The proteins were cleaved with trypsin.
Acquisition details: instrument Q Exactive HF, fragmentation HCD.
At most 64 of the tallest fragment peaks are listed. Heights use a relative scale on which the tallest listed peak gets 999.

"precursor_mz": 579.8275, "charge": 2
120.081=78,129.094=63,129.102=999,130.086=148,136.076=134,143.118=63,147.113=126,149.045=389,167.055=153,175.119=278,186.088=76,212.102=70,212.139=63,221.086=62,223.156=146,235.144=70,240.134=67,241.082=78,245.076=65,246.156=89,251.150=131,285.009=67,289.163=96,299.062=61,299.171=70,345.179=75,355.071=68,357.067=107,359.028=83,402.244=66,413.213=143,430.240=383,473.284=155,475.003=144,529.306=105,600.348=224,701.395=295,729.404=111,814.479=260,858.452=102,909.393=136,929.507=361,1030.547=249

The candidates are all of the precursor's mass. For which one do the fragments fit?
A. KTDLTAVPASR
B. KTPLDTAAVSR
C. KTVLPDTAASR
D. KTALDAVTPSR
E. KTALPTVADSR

KTDLTAVPASR, labeled A.

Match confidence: 0.99
Ion assignments:
ion	m/z
y1	175.119
b2-H2O	212.139
b3	345.179
y4-NH3	413.213
y4	430.240
y5	529.306
y6	600.348
y7	701.395
y8	814.479
y9	929.507
y10	1030.547